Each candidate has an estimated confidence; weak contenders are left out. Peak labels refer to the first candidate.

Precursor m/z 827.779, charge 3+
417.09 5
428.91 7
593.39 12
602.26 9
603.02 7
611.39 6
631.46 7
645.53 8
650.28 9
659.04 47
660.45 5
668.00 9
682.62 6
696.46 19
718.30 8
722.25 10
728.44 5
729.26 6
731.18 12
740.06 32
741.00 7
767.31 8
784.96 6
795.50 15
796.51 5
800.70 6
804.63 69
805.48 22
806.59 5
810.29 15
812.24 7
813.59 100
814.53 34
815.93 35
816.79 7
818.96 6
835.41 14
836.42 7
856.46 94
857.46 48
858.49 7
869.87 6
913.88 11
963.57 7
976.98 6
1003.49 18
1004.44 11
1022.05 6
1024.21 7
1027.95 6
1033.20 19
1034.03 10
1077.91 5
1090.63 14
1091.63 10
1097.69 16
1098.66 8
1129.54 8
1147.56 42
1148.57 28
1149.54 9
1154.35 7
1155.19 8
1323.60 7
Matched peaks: y3 (417.09), b11-H2O++ (602.26), b11++ (611.39), b12-H2O++ (659.04), b12++ (668.00), b13++ (696.46), b6 (722.25), b14++ (740.06), b15-H2O++ (804.63), b15++ (813.59), b7 (835.41), b7 isotope (836.42), y7 (856.46), y7 isotope (857.46), y8 (1003.49), y8 isotope (1004.44), b19++ or y19-H2O++ (1033.20), y9 (1090.63), y9 isotope (1091.63), b20++ (1097.69), y10-H2O (1129.54), y10 (1147.56), y10 isotope (1148.57)
ID: HM[Oxidation]NLPILPTTSIGSFPQTLELR [secure, 99%]
Modifications: oxidation on M2; Formula: C111H181N29O33S; Share of listed intensity explained: 62%; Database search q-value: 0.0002; Observed mass: 2480.315 Da; Stretches of unproven order: H1-I6, P8-S11, P16-L19, L21-R22

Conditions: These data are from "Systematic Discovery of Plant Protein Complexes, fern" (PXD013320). Sample source (organism): Ceratopteris richardii. Frozen fronds powdered, extracted in Tris/NaCl/NP40 buffer, fractionated by SEC (BioSep SEC-s4000), SP3 bead digestion with trypsin, C18 desalting, Orbitrap Fusion data-dependent CID, 75 min gradient. Recorded for this sample: run type: fraction series; material: frond extract; extract: native extract, size exclusion chromatography. The digestion used trypsin. MS used: Orbitrap Fusion. Expect fragment mass errors of up to 0.5 m/z.